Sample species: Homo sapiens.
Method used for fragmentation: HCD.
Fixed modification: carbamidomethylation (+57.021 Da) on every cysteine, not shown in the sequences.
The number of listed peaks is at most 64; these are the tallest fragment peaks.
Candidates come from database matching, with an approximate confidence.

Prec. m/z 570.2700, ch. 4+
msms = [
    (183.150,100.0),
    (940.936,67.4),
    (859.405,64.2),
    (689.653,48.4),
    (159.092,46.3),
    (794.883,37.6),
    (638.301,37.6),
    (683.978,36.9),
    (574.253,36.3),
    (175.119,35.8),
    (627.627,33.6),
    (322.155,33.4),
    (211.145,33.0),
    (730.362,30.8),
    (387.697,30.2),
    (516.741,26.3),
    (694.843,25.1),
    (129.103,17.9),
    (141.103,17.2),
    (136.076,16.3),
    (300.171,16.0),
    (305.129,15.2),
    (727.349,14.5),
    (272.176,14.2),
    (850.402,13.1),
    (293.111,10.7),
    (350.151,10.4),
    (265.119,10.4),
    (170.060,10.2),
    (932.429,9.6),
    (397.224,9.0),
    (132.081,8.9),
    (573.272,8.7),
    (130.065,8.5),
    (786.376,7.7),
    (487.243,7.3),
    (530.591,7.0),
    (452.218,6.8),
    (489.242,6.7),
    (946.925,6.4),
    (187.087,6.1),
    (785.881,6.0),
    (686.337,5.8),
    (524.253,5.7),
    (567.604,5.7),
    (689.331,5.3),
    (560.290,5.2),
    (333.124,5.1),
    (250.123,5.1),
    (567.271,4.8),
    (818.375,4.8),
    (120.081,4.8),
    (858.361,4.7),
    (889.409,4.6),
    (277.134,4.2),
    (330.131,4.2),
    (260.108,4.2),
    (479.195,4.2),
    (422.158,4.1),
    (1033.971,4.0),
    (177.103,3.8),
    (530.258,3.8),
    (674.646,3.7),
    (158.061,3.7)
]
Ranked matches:
#1 PLWYEEALKDEEERAQDR selected as M+1, probability 90%
PTMs: none
Elemental formula: C99H149N27O35
Share of listed intensity explained: 83%
Bond coverage: 14 of 17
Measured neutral mass: 2277.051 Da (M+1 peak)
Matched peaks: 136.076 -> imm(Y) | 159.092 -> imm(W) | 175.119 -> y1 | 183.150 -> a2 | 211.145 -> b2 | 265.119 -> int(YE-CO) | 272.176 -> int(LW-CO) | 293.111 -> int(YE) | 300.171 -> int(LW) | 322.155 -> int(WY-CO) | 330.131 -> int(EEA) | 350.151 -> int(WY) | 387.697 -> y6++ | 397.224 -> b3 | 422.158 -> int(YEE) | 452.218 -> y7++ | 479.195 -> int(WYE) | 487.243 -> y12+++ | 489.242 -> y4 | 516.741 -> y8++ | 530.258 -> y13+++ | 530.591 -> y13+++ M+1 | 560.290 -> b4 | 573.272 -> y14+++ | 574.253 -> y9++ | 627.627 -> y15+++ | 638.301 -> y10++ | 689.331 -> b5 | 689.653 -> y16+++ | 694.843 -> y11++ | 727.349 -> y17+++ | 730.362 -> y12++ | 785.881 -> y13-H2O++ | 786.376 -> y13-NH3++ | 794.883 -> y13++ | 818.375 -> b6 | 850.402 -> y14-H2O++ | 859.405 -> y14++ | 889.409 -> b7 | 932.429 -> y15-NH3++ | 940.936 -> y15++ | 1033.971 -> y16++